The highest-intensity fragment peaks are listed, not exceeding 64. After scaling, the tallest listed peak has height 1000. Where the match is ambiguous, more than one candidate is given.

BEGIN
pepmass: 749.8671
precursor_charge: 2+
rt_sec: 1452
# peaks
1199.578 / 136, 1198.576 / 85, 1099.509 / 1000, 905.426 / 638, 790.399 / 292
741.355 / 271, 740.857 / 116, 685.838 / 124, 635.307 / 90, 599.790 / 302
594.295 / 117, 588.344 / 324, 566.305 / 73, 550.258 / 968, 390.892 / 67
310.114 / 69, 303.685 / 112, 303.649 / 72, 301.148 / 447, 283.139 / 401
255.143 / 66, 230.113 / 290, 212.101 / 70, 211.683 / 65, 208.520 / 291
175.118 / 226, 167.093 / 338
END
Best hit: GATAVH(+57.02)DSDLNSVR, probability 0.90
Modified residues: carbamidomethylation on H6
Molecular formula: C60H99N21O24
Error: +1.6 ppm
Intensity explained: 84%
Protein match: Large ribosomal subunit protein bL35 (rpmI, A0A081VDL0)
Location: 46-59
Annotation:
y9	1099.509
y9²⁺	550.258
y8	905.426
b4	301.148
b4-H2O	283.139
y5	588.344
y10²⁺	599.790
y7	790.399
b3	230.113
prec-NH3²⁺	741.355
y1	175.118
y12²⁺	685.838
b6	594.295
prec-H2O²⁺	740.857
y11²⁺	635.307
y10	1198.576
a6	566.305
b3-H2O	212.101
internal-H(+57.02)D	310.114

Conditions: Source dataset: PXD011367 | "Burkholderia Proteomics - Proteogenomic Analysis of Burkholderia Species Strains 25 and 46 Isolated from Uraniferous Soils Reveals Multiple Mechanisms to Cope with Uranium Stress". Biological source: Burkholderia sp. H5.7(2011). Enzyme: trypsin. The spectra were recorded on Q Exactive.